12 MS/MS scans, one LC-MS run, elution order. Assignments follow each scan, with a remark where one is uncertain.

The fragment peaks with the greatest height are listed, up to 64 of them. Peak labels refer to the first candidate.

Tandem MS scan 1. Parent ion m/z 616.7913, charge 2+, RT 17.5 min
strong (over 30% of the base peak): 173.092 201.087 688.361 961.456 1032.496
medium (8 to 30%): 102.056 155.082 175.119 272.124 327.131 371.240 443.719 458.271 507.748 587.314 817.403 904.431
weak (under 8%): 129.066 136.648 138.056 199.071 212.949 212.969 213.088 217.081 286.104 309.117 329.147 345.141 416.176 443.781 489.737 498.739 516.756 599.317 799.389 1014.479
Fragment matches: b2+ (201.087); a2+ (173.092); y10+ (1032.496); y9+ (961.456); y6+ (688.361); y4+ (458.271); y8+ (904.431); y7+ (817.403); y5+ (587.314); y3+ (371.240); y8-H2O++ (443.719); y1+ (175.119); b3+ (272.124); y10-H2O++ (507.748); Imm-E (102.056); b4+ (329.147); internal-AG (129.066); y10-H2O+ (1014.479); internal-SE-H2O (199.071); y7-H2O+ (799.389); b5+ (416.176); internal-EAGS (345.141); y10++ (516.756); internal-SE (217.081)
Proposed peptide: AEAGSETESPVR
Confidence: 99%
Also possible: none close
PTMs: none
Share of listed intensity explained: 89%
Taxon: Bos taurus
Peptide ends: one end was not made by the enzyme
Stretches of unproven order: A1-E2, P10-V11

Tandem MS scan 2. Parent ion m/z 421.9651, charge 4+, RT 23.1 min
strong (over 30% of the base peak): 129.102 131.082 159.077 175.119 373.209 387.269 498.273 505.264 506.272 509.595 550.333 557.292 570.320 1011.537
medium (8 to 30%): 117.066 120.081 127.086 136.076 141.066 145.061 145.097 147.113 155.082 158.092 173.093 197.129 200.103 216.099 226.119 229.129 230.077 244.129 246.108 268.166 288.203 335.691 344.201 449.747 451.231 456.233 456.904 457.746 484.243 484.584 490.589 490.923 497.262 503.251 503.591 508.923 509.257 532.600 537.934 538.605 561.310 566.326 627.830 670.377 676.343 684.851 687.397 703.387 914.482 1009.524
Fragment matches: y9++ (506.272); a2+ (131.082); b2+ (159.077); y1+ (175.119); y9+ (1011.537); y4+ (550.333); y3+ (387.269); y10++ (570.320); y14+++ (509.595); y15+++ (538.605); y5-NH3+ (670.377); y11++ (627.830); y8++ (457.746); Imm-Y (136.076); y2+ (288.203); y12+++ (456.904); y5++ (344.201); y12++ (684.851); internal-PG (155.082); y12-NH3++ (676.343); y13+++ M+1 (490.923); y13+++ (490.589); b2-H2O+ (141.066); internal-SGT (246.108); internal-SG (145.061); b3+ (216.099); y5-NH3++ (335.691); y1-NH3+ (158.092); internal-PG-CO (127.086); internal-SG-CO (117.066); internal-ND (230.077); y8+ (914.482); internal-DK (244.129); y5+ (687.397)
Proposed peptide: ASGTNDKPGGP[Oxidation]HYVLR
Confidence: 35%
Also possible: ASGTNDKP[Oxidation]GGPHYVLR (confidence 30%); ASGTNDKPGGPH[Oxidation]YVLR (confidence 10%); other (confidence 25%)
The peaks do not settle the modification site.

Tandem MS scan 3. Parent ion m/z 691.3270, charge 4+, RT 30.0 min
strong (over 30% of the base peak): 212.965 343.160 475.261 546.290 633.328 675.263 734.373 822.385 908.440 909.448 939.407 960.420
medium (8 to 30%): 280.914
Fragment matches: y6+ (633.328); y7+ (734.373); y4+ (475.261); y5+ (546.290); y9+ M+1 (909.448); y9+ (908.440); b8-NH3+ (822.385); b3+ (343.160)
Proposed peptide: VNEAAPEKPQDDSGTSGGISSTSASVNR isolated at M+1
Confidence: 60%
Also possible: other (confidence 40%)

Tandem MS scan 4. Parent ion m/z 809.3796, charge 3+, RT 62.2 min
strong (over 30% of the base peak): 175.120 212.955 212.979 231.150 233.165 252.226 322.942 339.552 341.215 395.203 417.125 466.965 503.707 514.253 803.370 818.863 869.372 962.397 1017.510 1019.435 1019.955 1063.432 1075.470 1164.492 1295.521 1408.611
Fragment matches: y3+ (395.203); y10+ (1164.492); y11+ (1295.521); y9+ (1063.432); y19++ (1075.470); y8++ (503.707); y1+ (175.120); b9+ (1017.510); y12+ (1408.611); y17++ (962.397); prec-NH3+++ (803.370); y7+ (869.372); y14++ (818.863); internal-DGDE (417.125)
Proposed peptide: KFLLDGDEVIMTGHC[Propionamide]QGDGYR isolated at M+1
Confidence: 99%
Also possible: none close
PTMs: propionamide on C15
Share of listed intensity explained: 60%
Taxon: Bos taurus
Stretches of unproven order: K1-F2, D5-D7, E8-V9, C15-D18, G19-Y20

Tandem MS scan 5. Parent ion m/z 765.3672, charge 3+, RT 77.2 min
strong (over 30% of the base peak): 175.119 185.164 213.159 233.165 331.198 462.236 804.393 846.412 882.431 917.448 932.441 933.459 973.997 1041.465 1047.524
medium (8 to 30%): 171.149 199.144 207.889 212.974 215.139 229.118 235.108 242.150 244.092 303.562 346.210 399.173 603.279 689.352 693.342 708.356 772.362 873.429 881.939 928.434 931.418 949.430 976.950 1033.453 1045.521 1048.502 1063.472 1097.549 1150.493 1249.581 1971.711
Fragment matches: a2+ (185.164); y3+ (331.198); b2+ (213.159); y18++ (1041.465); y8+ (932.441); y7+ (804.393); y4+ (462.236); y6+ (689.352); y9+ (1045.521); y17++ (976.950); b10+ (1150.493); b11+ (1249.581); b7+ (772.362)
Proposed peptide: VLENNSDLDQVLQDVQMPSK with a sodium ion in place of a proton (+21.982 Da); the site is not settled
Confidence: 90%
Also possible: none close
Taxon: Bos taurus

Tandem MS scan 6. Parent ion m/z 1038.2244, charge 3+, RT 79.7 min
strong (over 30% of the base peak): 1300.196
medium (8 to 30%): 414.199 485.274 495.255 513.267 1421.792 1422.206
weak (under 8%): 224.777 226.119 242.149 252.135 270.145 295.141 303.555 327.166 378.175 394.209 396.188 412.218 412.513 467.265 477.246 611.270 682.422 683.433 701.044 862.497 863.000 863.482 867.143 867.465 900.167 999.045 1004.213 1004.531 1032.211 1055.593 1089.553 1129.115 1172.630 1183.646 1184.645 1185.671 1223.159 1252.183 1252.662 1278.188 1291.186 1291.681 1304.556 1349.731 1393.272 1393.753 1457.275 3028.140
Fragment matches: y24++ (1300.196); b6-H2O+ (495.255); b6+ (513.267); a6+ (485.274); b5+ (414.199); y28++ (1457.275); b5-H2O+ (396.188); y25++ (1349.731); b4+ (327.166); internal-PAG (226.119); b3+ (270.145); y15++ M+1 (863.000); y6+ (682.422); y24-NH3++ (1291.681); b3-H2O+ (252.135); y21++ (1172.630); internal-PAGSV (412.218); y18++ (999.045); y20++ (1129.115); y15++ (862.497); prec-NH3+++ (1032.211); y22++ (1223.159); a3+ (242.149); y24-H2O++ (1291.186); y19++ (1055.593)
Proposed peptide: TPAGSVPGTSFLGSEPIRDNSLFVPTPVLR isolated at M+1
Confidence: 90%
Also possible: none close
PTMs: none
Share of listed intensity explained: 68%
Taxon: Bos taurus
Stretches of unproven order: T1-P2, P7-G8, G13-E15, P16-V24, P25-R30

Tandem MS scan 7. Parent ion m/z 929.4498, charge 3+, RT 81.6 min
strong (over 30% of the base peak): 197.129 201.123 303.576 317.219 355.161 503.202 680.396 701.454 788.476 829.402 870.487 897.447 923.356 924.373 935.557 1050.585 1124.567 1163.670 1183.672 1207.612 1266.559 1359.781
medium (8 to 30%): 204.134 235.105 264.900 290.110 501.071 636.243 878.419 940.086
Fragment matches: y10+ (1050.585); b5+ (503.202); y11+ (1163.670); y13+ (1359.781); y13++ (680.396); y8+ (788.476); y7+ (701.454); y9+ (935.557); y3+ (317.219); y2-NH3+ (201.123)
Proposed peptide: QDSTAPSSTSSSSSDPVLDFSISLAVAK isolated at M+2
Confidence: 85%
Also possible: Q[Deamidated]DSTAPSSTSSSSSDPVLDFSISLAVAK isolated at M+1 (confidence 5%)
Either deamidation, or the instrument picked a heavier isotope.
PTMs: none
Share of listed intensity explained: 37%
Taxon: Bos taurus
Stretches of unproven order: Q1-A5, P6-D15, P16-V17, I22-A25, V26-K28

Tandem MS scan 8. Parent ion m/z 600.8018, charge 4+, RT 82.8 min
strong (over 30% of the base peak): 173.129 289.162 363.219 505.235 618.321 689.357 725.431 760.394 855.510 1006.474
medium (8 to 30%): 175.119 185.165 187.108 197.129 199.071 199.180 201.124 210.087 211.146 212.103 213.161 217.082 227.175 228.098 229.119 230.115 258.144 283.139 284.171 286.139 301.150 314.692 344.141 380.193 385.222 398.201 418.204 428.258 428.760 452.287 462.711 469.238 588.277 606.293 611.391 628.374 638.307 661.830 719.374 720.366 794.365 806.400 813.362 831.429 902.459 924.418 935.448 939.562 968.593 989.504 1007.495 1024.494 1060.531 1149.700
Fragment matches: y4+ (505.235); y5+ (618.321); y6+ (689.357); y7+ (760.394); b9+ (1006.474); internal-SL-CO (173.129); y2+ (289.162); b8+ (935.448); internal-SL (201.124); y8+ (831.429); y3+ (418.204); y1+ (175.119); b6+ (719.374); y10+ (989.504); y11+ (1060.531); b5+ (606.293); y9+ (902.459); b7+ (806.400); internal-SV (187.108); internal-ES (217.082); internal-ASA (230.115); internal-SVA (258.144); b5-H2O+ (588.277); internal-ES-H2O (199.071); y5-NH3++ (301.150); internal-ASA-H2O (212.103)
Proposed peptide: KNFESLSEAFSVASAAAALSENR isolated at M+1
Confidence: 99%
Also possible: none close
PTMs: none
Share of listed intensity explained: 54%
Taxon: Bos taurus
Stretches of unproven order: K1-S5, F10-V12

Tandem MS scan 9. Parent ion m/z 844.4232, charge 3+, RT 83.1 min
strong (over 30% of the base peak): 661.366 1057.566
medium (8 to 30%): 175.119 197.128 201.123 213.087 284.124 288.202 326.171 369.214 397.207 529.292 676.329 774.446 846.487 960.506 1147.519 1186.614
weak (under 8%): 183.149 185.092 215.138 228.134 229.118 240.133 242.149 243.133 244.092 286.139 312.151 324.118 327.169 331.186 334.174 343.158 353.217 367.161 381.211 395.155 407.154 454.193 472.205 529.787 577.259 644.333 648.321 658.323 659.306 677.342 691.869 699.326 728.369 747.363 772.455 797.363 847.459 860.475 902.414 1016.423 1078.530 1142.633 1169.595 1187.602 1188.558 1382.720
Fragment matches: y5+ (661.366); y9+ (1057.566); internal-PDA (284.124); internal-LDP (326.171); internal-PV (197.128); internal-DP (213.087); y10+ (1186.614); y2+ (288.202); y1+ (175.119); y9++ (529.292); b11+ (1147.519); y8+ (960.506); b6+ (676.329); internal-DL-CO (201.123); y6+ (774.446); internal-PDAI (397.207); b5+ (577.259); y12++ (691.869); internal-DL (229.118); y5++ (331.186); y12+ (1382.720); internal-DQV (343.158); y5-NH3+ (644.333); internal-YDQ (407.154); internal-DQ (244.092); internal-EL (243.133); internal-DP-CO (185.092); internal-EL-CO (215.138); b7+ (747.363); b6-NH3+ (659.306); internal-QV (228.134); b3+ (334.174); y10-NH3+ (1169.595); b6-H2O+ (658.323); internal-GDL (286.139)
Proposed peptide: GIYDQVAGDLDPVEPDAIPFELR isolated at M+2
Confidence: 99%
Also possible: none close
PTMs: none
Share of listed intensity explained: 76%
Taxon: Bos taurus
Stretches of unproven order: G1-Y3, D4-Q5, G8-D11, P12-V13, D16-A17, P19-E21

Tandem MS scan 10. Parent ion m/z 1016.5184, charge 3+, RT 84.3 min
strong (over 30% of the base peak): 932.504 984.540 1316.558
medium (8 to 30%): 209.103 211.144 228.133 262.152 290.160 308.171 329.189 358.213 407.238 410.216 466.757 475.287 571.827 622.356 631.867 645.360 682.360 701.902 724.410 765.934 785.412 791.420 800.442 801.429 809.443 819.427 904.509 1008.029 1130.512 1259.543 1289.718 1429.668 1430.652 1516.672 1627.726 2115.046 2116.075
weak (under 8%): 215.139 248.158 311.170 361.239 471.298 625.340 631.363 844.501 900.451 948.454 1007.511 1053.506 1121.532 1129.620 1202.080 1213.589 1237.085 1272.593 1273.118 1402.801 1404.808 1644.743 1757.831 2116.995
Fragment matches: b8+ (932.504); y11+ (1316.558); b7+ (819.427); b7++ (410.216); b2+ (209.103); b14-H2O++ (800.442); b8++ (466.757); y13+ (1516.672); b11++ (645.360); internal-PLF (358.213); b6+ (682.360); b10++ (571.827); y6+ (785.412); y12+ (1429.668); b12++ (701.902); internal-IP (211.144); internal-NL (228.133); a8+ (904.509); b3+ (308.171); b18-NH3++ (1008.029); b14++ (809.443); b3-H2O+ (290.160); y4+ (475.287); b13++ (765.934); y18+ (2115.046); y14-NH3+ (1627.726); y9+ (1130.512); y10+ (1259.543); b11+ (1289.718); y5+ (622.356); b4+ (407.238); b7-H2O+ (801.429); y14+ (1644.743); y7+ (900.451); internal-IPLF (471.298); y15+ (1757.831); internal-LT (215.139); y3+ (361.239); y2+ (248.158); b12+ (1402.801)
Proposed peptide: HAVVFQHIPLFLQSIGEDDDYFNLTK isolated at M+1
Confidence: 99%
Also possible: none close
PTMs: none
Share of listed intensity explained: 70%
Taxon: Bos taurus
Stretches of unproven order: H1-A2, F5-Q6, P9-L10, T25-K26

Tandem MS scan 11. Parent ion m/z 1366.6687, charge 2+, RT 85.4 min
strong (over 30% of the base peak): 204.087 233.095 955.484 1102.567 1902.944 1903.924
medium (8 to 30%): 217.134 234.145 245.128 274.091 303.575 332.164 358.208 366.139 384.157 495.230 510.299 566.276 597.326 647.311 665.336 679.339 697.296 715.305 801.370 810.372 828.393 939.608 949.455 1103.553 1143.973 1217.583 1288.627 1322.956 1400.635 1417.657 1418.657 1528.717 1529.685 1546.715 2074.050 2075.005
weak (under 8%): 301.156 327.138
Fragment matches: y8+ (955.484); y16+ (1902.944); y9+ (1102.567); b2+ (233.095); b3+ (332.164); b6-H2O+ (697.296); internal-PF (245.128); y2+ (234.145); y12+ M+1 (1418.657); y11+ (1288.627); y10+ (1217.583); internal-YYG (384.157); y13-NH3+ (1528.717); b6+ (715.305); y5+ (597.326); b7-H2O+ (810.372); internal-PF-CO (217.134); y12+ (1417.657); b7+ (828.393); y4+ (510.299); y12-NH3+ (1400.635); b4+ (495.230)
Proposed peptide: TMVYYGLPFIQEADFPFNSYLSK isolated at M+2
Confidence: 70%
Also possible: TMVYYGLPFIQ[Deamidated]EADFPFNSYLSK isolated at M+1 (confidence 30%)
Either deamidation, or the instrument picked a heavier isotope.
Taxon: Bos taurus

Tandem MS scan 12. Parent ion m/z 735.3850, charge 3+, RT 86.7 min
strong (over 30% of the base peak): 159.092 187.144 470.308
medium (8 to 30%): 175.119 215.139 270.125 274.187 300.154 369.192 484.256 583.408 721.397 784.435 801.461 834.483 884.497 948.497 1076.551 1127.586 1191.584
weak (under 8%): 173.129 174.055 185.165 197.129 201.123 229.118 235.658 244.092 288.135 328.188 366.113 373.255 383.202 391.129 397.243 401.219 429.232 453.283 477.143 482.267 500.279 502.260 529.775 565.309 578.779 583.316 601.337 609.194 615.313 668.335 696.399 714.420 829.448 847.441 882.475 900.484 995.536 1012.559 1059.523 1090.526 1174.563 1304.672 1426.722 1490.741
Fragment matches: y4+ (470.308); a2+ (187.144); Imm-W (159.092); y1+ (175.119); y6+ (801.461); y9+ (1191.584); b2+ (215.139); y9-CH4SO+ (1127.586); y7+ (948.497); y2+ (274.187); internal-LDA (300.154); internal-WT-H2O (270.125); y7-CH4SO+ (884.497); y6-NH3+ (784.435); b4-H2O+ (484.256); y8+ (1076.551); internal-TV (201.123); internal-DQ (244.092); internal-LD (229.118); b3+ (401.219); y8-CH4SO+ (1012.559); b8-H2O+ (882.475); internal-WT (288.135); y4++ (235.658); y3+ (373.255); internal-DQM[Oxidation]W[Dioxidation] (609.194); y12+ (1490.741); internal-TV-CO (173.129); y10+ (1304.672); internal-DQM[Oxidation] (391.129); b2-H2O+ (197.129); y8-NH3+ (1059.523); y4-NH3+ (453.283); b5+ (601.337); internal-VLD (328.188); b8+ (900.484); b7+ (829.448); y9-NH3+ (1174.563); b6+ (714.420); internal-M[Oxidation]W[Dioxidation] (366.113); internal-TVLD (429.232)
Proposed peptide: TLWTVLDAIDQM[Oxidation]W[Dioxidation]LPVVR
Confidence: 90%
Also possible: none close
PTMs: oxidation on M12 and dioxidation on W13
Share of listed intensity explained: 80%
Stretches of unproven order: T1-L2, T4-V5, W13-L14

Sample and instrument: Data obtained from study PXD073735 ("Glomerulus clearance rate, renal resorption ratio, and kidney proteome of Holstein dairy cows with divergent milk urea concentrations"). This sample is of Bos taurus origin. Sample conditions: strain: German Holstein; material: kidney cortex and medulla; medium: total mixed ration, 15% crude protein. The digesting enzyme was trypsin. Instrument for these spectra: Q Exactive HF.